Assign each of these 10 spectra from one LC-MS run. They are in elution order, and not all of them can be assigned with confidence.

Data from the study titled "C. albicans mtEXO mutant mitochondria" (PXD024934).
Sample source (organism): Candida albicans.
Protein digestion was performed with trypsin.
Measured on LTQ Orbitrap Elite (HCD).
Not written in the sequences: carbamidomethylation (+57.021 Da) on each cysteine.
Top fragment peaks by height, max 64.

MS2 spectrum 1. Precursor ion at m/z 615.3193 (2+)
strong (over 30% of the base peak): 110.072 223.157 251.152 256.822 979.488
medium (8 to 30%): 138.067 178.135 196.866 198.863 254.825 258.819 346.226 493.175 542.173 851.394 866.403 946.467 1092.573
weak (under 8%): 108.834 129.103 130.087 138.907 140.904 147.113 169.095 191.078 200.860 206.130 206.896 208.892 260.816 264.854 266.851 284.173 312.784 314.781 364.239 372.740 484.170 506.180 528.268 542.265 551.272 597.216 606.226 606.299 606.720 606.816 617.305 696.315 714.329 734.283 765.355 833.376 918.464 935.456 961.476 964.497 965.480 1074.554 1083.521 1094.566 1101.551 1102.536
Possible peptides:
1) HIITTQTEHK + a sodium ion in place of a proton (+21.982 Da) (site open) (90%)
Peaks accounted for: Imm-H (110.072), y1-H2O+ (129.103), y1-NH3+ (130.087), y1+ (147.113), a2+ (223.157), b2+ (251.152), y2+ (284.173), b3-H2O+ (346.226), b3+ (364.239), b9++ (542.265), y6+ (765.355), y7+ (866.403), b8+ (946.467), y8-H2O+ (961.476), y8+ (979.488), y9-H2O+ (1074.554), b9+ (1083.521), y9+ (1092.573)

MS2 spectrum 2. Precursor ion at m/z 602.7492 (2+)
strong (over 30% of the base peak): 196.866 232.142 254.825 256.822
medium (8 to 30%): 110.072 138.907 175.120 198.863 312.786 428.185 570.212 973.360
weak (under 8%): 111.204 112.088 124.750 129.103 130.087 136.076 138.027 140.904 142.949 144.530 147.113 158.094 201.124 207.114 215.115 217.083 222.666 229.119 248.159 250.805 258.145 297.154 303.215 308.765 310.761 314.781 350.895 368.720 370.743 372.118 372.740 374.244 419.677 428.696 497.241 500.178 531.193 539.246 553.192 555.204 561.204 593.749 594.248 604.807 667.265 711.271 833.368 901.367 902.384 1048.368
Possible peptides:
1) AYDQPSSSDGR plus a sodium ion in place of a proton (+21.982 Da), site not determined (30%)
Peaks accounted for: Imm-R-NH3 (112.088), Imm-Y (136.076), y1-NH3+ (158.094), y1+ (175.120), a2+ (207.114), y2-NH3+ (215.115), y2+ (232.142), b3+ (372.118), b4+ (500.178), precursor-H2O++ (593.749), precursor-H2O++ isotope (594.248), b9+ (973.360)

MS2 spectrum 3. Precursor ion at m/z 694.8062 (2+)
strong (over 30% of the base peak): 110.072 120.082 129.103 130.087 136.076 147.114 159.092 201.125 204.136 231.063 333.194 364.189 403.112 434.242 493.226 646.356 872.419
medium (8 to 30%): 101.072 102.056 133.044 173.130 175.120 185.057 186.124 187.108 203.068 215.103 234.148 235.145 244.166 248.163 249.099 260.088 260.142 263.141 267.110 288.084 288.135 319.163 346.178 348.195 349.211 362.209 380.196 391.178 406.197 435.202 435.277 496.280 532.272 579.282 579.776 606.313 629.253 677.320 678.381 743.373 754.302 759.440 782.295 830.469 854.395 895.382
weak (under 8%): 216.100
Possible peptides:
1) DDGDIEHISSDGK with an M+1 precursor (99%)
Peaks accounted for: Imm-E (102.056), Imm-H (110.072), y1-H2O+ (129.103), y1-NH3+ (130.087), y1+ (147.114), y2-H2O+ (186.124), y2-NH3+ (187.108), a2+ (203.068), y2+ (204.136), b2+ (231.063), a3+ (260.088), b3+ (288.084), y3+ (319.163), internal IEH (380.196), b4+ (403.112), y4+ (406.197), y5+ (493.226), y11++ (579.282), y6+ (606.313), y7+ (743.373), a7+ (754.302), b7+ (782.295), y8+ (872.419), b8+ (895.382)

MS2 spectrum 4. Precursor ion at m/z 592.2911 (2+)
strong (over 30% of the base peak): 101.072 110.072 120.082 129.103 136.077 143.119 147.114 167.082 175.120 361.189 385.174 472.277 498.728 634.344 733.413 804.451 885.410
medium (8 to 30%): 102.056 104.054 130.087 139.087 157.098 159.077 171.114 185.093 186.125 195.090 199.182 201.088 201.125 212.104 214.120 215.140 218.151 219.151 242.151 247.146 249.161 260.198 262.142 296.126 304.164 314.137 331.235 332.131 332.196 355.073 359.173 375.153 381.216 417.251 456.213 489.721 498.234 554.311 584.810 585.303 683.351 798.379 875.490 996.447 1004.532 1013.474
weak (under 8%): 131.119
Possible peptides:
1) GIQSDEHLER (99%)
Cleavage: one end was not made by the enzyme
Peaks accounted for: Imm-Q (101.072), Imm-E (102.056), Imm-H (110.072), a2+ (143.119), b2+ (171.114), y1+ (175.120), y2+ (304.164), y3+ (417.251), y8-H2O++ (498.234), y8-NH3++ (498.728), y4+ (554.311), y5+ (683.351), y6+ (798.379), y7+ (885.410), y8-NH3+ (996.447), y8+ (1013.474)

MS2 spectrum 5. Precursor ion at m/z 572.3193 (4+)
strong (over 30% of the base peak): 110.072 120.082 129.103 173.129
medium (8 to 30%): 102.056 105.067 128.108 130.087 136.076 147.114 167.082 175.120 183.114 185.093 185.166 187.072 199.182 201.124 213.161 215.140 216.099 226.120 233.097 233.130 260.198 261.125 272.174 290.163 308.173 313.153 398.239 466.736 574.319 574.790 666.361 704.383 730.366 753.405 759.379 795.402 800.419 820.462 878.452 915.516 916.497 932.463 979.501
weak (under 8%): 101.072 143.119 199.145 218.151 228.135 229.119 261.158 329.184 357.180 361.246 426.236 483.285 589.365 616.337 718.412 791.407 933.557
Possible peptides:
1) SIAVHPSKPYILTSSDDLTIK with an M+1 precursor (99%)
Peaks accounted for: Imm-H (110.072), y1-H2O+ (129.103), y1-NH3+ (130.087), Imm-Y (136.076), y1+ (147.114), a2+ (173.129), b2-H2O+ (183.114), b2+ (201.124), y2+ (260.198), internal AVH (308.173), y3+ (361.246), y5+ (589.365), y6+ (704.383), y8+ (878.452), y9+ (979.501)

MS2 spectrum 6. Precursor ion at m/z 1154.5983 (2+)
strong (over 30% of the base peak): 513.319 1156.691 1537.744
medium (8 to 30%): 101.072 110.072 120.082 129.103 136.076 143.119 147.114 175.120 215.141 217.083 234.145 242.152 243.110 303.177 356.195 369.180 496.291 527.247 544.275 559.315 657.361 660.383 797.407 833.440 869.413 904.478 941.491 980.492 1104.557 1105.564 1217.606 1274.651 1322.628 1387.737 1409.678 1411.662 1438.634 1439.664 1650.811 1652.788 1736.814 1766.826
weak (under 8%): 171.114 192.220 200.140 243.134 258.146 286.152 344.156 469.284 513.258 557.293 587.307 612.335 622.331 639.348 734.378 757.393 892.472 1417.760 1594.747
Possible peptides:
1) STINQLIQSNTQSTMFPIQR with an M+1 precursor (99%)
Peaks accounted for: Imm-Q (101.072), Imm-F (120.082), y1+ (175.120), y2-NH3+ (286.152), y2+ (303.177), internal NTQ (344.156), internal INQ (356.195), y4-NH3+ (496.291), y4+ (513.319), b5-NH3+ (527.247), b5+ (544.275), b6-H2O+ (639.348), b6+ (657.361), y5+ (660.383), y7+ (892.472), y11+ (1322.628), y12+ (1409.678), y13+ (1537.744), y14+ (1650.811)

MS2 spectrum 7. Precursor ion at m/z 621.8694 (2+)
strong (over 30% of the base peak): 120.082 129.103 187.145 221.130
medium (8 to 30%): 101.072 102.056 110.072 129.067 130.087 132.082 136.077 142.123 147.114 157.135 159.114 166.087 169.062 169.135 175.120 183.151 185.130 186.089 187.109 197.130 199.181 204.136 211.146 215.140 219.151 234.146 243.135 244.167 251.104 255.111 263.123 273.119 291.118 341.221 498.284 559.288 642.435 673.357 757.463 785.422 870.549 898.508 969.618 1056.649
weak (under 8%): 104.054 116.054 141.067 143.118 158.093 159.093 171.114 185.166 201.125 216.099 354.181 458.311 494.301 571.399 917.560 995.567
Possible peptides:
1) GQSVIDALGILR with an M+1 precursor (99%)
Peaks accounted for: Imm-Q (101.072), a2+ (158.093), b2-NH3+ (169.062), y1+ (175.120), b2+ (186.089), b3-H2O+ (255.111), b3+ (273.119), b4-H2O+ (354.181), y4+ (458.311), y5+ (571.399), y6+ (642.435), y7+ (757.463), y8+ (870.549), y9+ (969.618), y10+ (1056.649)

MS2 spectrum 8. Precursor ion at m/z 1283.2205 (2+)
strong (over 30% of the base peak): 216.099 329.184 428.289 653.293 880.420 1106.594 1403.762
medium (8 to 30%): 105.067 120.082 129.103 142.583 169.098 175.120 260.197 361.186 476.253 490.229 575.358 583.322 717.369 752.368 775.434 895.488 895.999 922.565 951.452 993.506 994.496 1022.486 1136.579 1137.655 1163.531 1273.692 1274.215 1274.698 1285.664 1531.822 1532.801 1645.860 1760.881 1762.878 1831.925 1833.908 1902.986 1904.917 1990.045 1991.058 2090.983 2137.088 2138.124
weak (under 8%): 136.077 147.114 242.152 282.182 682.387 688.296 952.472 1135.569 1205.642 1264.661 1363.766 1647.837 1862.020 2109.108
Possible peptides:
1) RPIELTLVNTPEAAANVAEFPALK with an M+1 precursor (60%)
2) RPIELTLVNTPEAAAN[Deamidated]VAEFPALK (10%)
The extra dalton could be deamidation or an isotope peak.
Peaks accounted for, taking the likeliest candidate: Imm-F (120.082), y1-H2O+ (129.103), y1+ (147.114), y2+ (260.197), internal PAL (282.182), y4+ (428.289), y5+ (575.358), b12++ (682.387), y7+ (775.434), b17++ (895.488), b8+ (922.565), b10+ (1137.655), precursor-H2O++ (1273.692), precursor-NH3++ (1274.215), b12+ (1363.766), b19+ (1990.045), b19+ isotope (1991.058), b20+ (2137.088)

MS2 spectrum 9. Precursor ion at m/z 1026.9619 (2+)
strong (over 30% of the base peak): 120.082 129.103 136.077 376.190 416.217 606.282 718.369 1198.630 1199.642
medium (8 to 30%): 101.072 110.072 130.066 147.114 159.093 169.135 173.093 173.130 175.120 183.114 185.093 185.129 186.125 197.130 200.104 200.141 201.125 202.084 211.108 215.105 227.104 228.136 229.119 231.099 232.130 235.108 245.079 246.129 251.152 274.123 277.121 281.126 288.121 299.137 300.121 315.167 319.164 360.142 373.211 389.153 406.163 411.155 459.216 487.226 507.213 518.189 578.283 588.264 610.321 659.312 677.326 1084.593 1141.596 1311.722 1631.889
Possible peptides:
1) CIDEYAENIWNVEPSNV with an M+1 precursor (75%)
Peaks accounted for: Imm-Y (136.077), Imm-W (159.093), y2-NH3+ (215.105), y2+ (232.130), a2+ (246.129), b2+ (274.123), internal PSN-H2O (281.126), internal PSN (299.137), y3+ (319.164), b3+ (389.153), y4+ (416.217), b4+ (518.189)

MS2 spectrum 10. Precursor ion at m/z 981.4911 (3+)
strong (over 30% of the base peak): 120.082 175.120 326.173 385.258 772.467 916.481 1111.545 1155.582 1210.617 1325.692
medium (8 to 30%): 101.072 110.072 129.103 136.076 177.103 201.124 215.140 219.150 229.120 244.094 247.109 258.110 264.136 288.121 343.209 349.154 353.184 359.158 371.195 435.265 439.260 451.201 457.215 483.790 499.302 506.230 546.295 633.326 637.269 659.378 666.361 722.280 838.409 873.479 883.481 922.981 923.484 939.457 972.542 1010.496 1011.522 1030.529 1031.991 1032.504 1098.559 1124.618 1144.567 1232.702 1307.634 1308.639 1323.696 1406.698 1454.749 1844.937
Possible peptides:
1) QYGFQDIIMPIDIVYNNPSVSPHHR with an M+2 precursor (80%)
2) QYGFQ[Deamidated]DIIMPIDIVYNNPSVSPHHR with an M+1 precursor (10%)
The extra dalton could be deamidation or an isotope peak.
Peaks accounted for, taking the likeliest candidate: a1+ (101.072), Imm-H (110.072), Imm-F (120.082), Imm-Y (136.076), y1+ (175.120), a2+ (264.136), internal PID (326.173), b3+ (349.154), internal PSVS (371.195), internal PIDI (439.260), internal MPID (457.215), y4+ (546.295), y5+ (633.326), b6-NH3+ (722.280), y8+ (916.481), y16++ (922.981), y16++ isotope (923.484), y9+ (1030.529), y10+ (1144.567), y11+ (1307.634), y11+ isotope (1308.639), y12+ (1406.698), y16+ (1844.937)